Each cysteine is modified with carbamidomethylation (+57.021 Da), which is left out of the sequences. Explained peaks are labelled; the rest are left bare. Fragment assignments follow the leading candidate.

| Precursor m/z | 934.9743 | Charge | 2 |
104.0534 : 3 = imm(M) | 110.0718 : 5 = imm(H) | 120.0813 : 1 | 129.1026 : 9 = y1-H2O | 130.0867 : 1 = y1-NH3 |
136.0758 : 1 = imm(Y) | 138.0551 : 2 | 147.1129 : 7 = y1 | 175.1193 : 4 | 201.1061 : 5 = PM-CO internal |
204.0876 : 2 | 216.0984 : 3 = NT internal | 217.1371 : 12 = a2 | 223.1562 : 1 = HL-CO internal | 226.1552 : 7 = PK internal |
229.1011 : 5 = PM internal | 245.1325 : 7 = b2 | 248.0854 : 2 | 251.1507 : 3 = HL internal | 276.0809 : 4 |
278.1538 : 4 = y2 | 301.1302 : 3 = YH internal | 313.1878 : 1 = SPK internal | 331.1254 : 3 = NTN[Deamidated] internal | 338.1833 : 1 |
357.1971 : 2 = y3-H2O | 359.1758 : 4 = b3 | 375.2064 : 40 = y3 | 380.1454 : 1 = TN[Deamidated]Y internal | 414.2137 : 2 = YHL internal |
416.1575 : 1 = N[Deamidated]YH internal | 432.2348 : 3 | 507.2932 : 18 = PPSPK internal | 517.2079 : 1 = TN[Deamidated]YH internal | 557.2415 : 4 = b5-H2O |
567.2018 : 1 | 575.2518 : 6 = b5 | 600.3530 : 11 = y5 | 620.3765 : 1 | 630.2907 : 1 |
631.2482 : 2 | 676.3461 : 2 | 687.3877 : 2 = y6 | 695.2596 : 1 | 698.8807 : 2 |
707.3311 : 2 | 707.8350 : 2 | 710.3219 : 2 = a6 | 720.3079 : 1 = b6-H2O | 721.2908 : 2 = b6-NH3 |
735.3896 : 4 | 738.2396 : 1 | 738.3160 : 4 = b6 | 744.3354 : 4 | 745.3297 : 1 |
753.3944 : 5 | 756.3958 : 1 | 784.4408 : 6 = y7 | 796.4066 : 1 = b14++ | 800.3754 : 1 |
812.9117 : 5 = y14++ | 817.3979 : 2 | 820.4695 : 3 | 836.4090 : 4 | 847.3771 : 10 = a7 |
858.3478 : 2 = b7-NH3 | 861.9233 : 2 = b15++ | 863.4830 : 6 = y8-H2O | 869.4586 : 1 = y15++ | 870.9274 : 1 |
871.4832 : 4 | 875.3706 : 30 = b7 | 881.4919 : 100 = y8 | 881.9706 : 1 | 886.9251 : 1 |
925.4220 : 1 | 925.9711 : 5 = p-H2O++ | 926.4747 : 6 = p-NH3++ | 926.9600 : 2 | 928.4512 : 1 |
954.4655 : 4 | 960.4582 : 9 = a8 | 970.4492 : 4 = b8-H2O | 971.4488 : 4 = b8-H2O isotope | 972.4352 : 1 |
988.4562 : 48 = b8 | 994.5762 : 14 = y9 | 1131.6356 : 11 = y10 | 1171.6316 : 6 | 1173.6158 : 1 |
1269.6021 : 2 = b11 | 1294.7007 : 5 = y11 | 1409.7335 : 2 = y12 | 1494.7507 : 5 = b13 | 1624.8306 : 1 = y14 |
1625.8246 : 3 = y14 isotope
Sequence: MLNTN[Deamidated]YHLPPSPKPMK (prob. 98%)
Calculated mass: 1867.9325 Da
Share of listed intensity explained: 85%
Species: Homo sapiens
Residues the ladder does not order: P12-K13

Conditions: Species: Homo sapiens. The sample: material: bladder tissue; method: LC-MS/MS, Q Exactive HF. Digested with trypsin. Fragmented using HCD.